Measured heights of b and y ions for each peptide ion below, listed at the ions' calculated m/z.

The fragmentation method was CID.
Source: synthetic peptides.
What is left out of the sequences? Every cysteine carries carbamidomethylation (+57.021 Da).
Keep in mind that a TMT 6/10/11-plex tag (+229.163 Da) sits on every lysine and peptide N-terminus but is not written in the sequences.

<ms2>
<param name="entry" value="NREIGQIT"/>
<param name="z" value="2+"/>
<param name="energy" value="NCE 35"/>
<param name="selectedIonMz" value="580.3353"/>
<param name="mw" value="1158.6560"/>
<masses>233.150 344.213 361.208 371.724 400.235 408.732 418.230 464.264 500.314 520.806 531.314 629.357 742.441 799.462 816.457 927.521 1040.605</masses>
<heights>2.0 2.0 1.0 3.0 5.0 3.0 1.0 100.0 6.0 76.0 4.0 6.0 3.0 3.0 2.0 17.0 2.0</heights>
<ion>"y_2" "b_1" "y_3" "b_4++" "b_5++" "y_7++" "y_4" "b_6++" "b_2" "b_7++" "y_5" "b_3" "b_4" "b_5" "y_7" "b_6" "b_7"</ion>
</ms2>

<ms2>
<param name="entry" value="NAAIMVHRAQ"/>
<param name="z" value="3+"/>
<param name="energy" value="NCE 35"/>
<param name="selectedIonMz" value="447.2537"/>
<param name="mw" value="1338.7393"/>
<masses>147.076 218.114 256.140 305.675 344.213 371.195 374.215 415.250 427.737 483.773 486.287 511.274 561.824 597.342 599.371 610.342 730.412 741.382 829.480 854.466</masses>
<heights>11.9 2.4 23.8 19.0 4.8 40.5 26.2 50.0 21.4 19.0 57.1 88.1 19.0 23.8 100.0 54.8 40.5 26.2 9.5 4.8</heights>
<ion>"y_1" "y_2" "y_4++" "y_5++" "b_1" "y_6++" "y_3" "b_2" "y_7++" "b_7++" "b_3" "y_4" "b_8++" "b_9++" "b_4" "y_5" "b_5" "y_6" "b_6" "y_7"</ion>
</ms2>

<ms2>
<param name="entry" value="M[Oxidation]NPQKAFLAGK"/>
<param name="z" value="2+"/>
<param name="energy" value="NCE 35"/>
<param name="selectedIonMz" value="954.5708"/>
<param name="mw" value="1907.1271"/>
<masses>376.276 377.206 433.297 491.249 504.334 537.312 572.831 588.301 596.895 617.418 646.365 660.924 702.907 709.450 716.360 738.426 764.487 766.472 835.524 1073.618 1144.655 1192.782 1291.723 1320.840 1404.807 1417.893 1475.844 1531.936 1532.866</masses>
<heights>28.0 6.0 47.0 23.0 44.0 1.0 3.0 2.0 4.0 28.0 11.0 2.0 8.0 85.0 21.0 26.0 39.0 100.0 49.0 30.0 19.0 20.0 28.0 2.0 37.0 64.0 33.0 34.0 30.0</heights>
<ion>"y_1" "b_1" "y_2" "b_2" "y_3" "b_5++" "b_6++" "b_3" "y_7++" "y_4" "b_7++" "y_8++" "b_8++" "y_9++" "b_4" "b_9++" "y_5" "y_10++" "y_6" "b_5" "b_6" "y_7" "b_7" "y_8" "b_8" "y_9" "b_9" "y_10" "b_10"</ion>
</ms2>

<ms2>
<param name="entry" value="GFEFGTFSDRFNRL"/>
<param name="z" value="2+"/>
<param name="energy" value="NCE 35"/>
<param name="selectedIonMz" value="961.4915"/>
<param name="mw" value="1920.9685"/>
<masses>402.246 434.260 549.314 563.303 680.344 687.338 705.415 710.371 744.865 760.872 767.393 817.894 818.399 820.442 868.440 895.944 907.474 1015.509 1102.541 1155.591 1217.568 1359.680 1373.669 1488.723 1520.737 1634.780 1635.791</masses>
<heights>4.0 5.0 7.0 27.0 9.0 5.0 41.0 8.0 3.0 2.0 9.0 10.0 12.0 1.0 7.0 100.0 3.0 4.0 5.0 1.0 86.0 5.0 2.0 1.0 2.0 2.0 2.0</heights>
<ion>"y_3" "b_2" "y_4" "b_3" "y_11++" "b_10++" "y_5" "b_4" "y_12++" "b_11++" "b_5" "b_12++" "y_13++" "y_6" "b_6" "b_13++" "y_7" "b_7" "b_8" "y_9" "b_9" "y_11" "b_10" "y_12" "b_11" "b_12" "y_13"</ion>
</ms2>

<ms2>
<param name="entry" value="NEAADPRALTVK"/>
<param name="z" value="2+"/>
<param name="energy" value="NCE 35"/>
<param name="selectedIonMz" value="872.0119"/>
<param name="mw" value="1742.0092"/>
<masses>376.276 473.256 507.337 544.293 615.330 635.888 730.357 760.513 1013.667</masses>
<heights>9.0 3.0 33.0 2.0 2.0 1.0 92.0 2.0 100.0</heights>
<ion>"y_1" "b_2" "y_7++" "b_3" "b_4" "y_10++" "b_5" "y_5" "y_7"</ion>
</ms2>

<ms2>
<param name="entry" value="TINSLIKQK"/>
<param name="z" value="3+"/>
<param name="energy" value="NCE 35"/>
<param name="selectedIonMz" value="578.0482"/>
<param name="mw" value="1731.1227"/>
<masses>331.218 376.276 431.300 444.302 487.842 504.334 544.384 558.345 587.900 614.905 645.377 678.934 701.463 758.461 861.592 871.545 974.676</masses>
<heights>23.1 78.9 59.6 19.2 51.9 48.1 38.5 50.0 26.9 76.9 100.0 53.9 86.5 25.0 26.9 21.2 7.7</heights>
<ion>"b_1" "y_1" "y_3++" "b_2" "y_4++" "y_2" "y_5++" "b_3" "y_6++" "b_7++" "b_4" "b_8++" "y_8++" "b_5" "y_3" "b_6" "y_4"</ion>
</ms2>

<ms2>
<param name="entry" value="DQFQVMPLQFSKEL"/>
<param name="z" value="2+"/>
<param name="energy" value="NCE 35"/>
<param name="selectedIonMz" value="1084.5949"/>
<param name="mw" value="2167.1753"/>
<masses>345.197 473.256 618.402 620.324 705.434 710.907 748.383 847.451 848.471 852.503 912.500 954.526 978.492 980.561 1019.048 1075.544 1093.646 1188.628 1190.698 1316.687 1321.739 1420.807 1463.755 1548.866 1550.787 1695.934 1823.993</masses>
<heights>12.0 13.0 6.0 17.0 12.0 1.0 54.0 71.0 31.0 19.0 2.0 37.0 78.0 20.0 56.0 9.0 3.0 8.0 100.0 7.0 47.0 18.0 4.0 9.0 4.0 5.0 4.0</heights>
<ion>"b_1" "b_2" "y_3" "b_3" "y_4" "y_10++" "b_4" "b_5" "y_12++" "y_5" "y_13++" "b_12++" "b_6" "y_6" "b_13++" "b_7" "y_7" "b_8" "y_8" "b_9" "y_9" "y_10" "b_10" "y_11" "b_11" "y_12" "y_13"</ion>
</ms2>

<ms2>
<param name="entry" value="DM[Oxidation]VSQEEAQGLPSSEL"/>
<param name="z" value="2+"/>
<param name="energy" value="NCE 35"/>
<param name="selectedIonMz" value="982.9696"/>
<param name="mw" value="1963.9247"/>
<masses>345.197 348.177 492.233 532.261 591.301 645.345 678.333 702.367 806.392 830.425 901.463 935.434 1030.505 1064.477 1135.514 1159.548 1263.572 1287.606 1320.594 1374.638 1433.678 1617.763 1620.742</masses>
<heights>6.0 1.0 2.0 71.0 3.0 5.0 1.0 13.0 5.0 10.0 9.0 5.0 3.0 8.0 11.0 3.0 27.0 2.0 6.0 4.0 100.0 1.0 2.0</heights>
<ion>"b_1" "y_3" "b_2" "y_5" "b_3" "y_6" "b_4" "y_7" "b_5" "y_8" "y_9" "b_6" "y_10" "b_7" "b_8" "y_11" "b_9" "y_12" "b_10" "y_13" "b_11" "b_13" "y_15"</ion>
</ms2>

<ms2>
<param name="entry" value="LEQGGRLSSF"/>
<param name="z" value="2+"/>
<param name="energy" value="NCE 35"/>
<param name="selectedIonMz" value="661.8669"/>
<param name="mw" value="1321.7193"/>
<masses>253.118 305.171 340.150 343.254 426.222 435.753 453.234 472.297 490.743 492.295 535.811 579.327 600.355 609.336 666.357 714.398 723.378 851.437 870.500 980.480 983.584 1070.616 1157.648</masses>
<heights>9.0 3.0 2.0 30.0 3.0 32.0 2.0 46.0 1.0 6.0 15.0 100.0 26.0 5.0 1.0 11.0 17.0 41.0 2.0 53.0 2.0 1.0 1.0</heights>
<ion>"y_2" "y_5++" "y_3" "b_1" "y_8++" "b_6++" "y_4" "b_2" "y_9++" "b_7++" "b_8++" "b_9++" "b_3" "y_5" "y_6" "b_5" "y_7" "y_8" "b_6" "y_9" "b_7" "b_8" "b_9"</ion>
</ms2>